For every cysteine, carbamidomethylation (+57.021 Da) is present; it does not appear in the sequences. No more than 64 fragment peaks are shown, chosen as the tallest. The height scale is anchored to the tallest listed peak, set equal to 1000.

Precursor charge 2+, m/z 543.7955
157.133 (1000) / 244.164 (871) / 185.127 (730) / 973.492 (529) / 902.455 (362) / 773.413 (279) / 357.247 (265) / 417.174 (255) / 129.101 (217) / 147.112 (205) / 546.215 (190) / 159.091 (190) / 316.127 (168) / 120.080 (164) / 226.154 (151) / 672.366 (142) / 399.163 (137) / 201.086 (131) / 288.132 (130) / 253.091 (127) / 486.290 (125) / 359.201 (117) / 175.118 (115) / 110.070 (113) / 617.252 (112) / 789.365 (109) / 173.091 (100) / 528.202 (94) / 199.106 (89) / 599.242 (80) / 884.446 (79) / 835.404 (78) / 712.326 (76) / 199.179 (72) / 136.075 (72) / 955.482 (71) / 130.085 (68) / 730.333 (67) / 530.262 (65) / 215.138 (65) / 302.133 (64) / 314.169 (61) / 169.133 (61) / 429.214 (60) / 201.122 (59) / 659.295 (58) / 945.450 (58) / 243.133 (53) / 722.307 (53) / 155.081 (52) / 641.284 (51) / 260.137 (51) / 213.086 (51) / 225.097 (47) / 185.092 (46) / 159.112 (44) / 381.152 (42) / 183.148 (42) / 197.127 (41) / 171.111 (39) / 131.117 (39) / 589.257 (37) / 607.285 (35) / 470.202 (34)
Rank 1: IAETWELPK
Estimated confidence: 99%
PTMs: none
Chemical formula: C51H79N11O15
Monoisotopic mass: 1085.5757 Da
Precursor mass error: +0.7 ppm
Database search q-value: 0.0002
Measured neutral mass: 1085.576 Da
Order not shown by the fragments: none
Peak identities:
- a2, 157.13
- y2, 244.16
- b2, 185.13
- y8, 973.49
- y7, 902.46
- y6, 773.41
- y3, 357.25
- int(ETW), 417.17
- y1-H2O, 129.10
- y1, 147.11
- int(ETWE), 546.22
- Imm-W, 159.09
- int(WE), 316.13
- y2-H2O, 226.15
- y5, 672.37
- int(ETW-H2O), 399.16
- int(AE), 201.09
- int(TW), 288.13
- y4, 486.29
- int(AE-CO), 173.09
- y7-H2O, 884.45
- b6-H2O, 712.33
- y8-H2O, 955.48
- y1-NH3, 130.09
- b6, 730.33
- int(EL-CO), 215.14
- int(AET), 302.13
- b3, 314.17
- int(WEL), 429.21
- int(EL), 243.13
- int(TW-CO), 260.14

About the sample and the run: Recorded for this sample: organism: human gut metagenome; material: feces (ex vivo cultured gut microbiota). Proteins were digested with trypsin. Mass spectrometer Orbitrap Exploris 480, fragmentation HCD.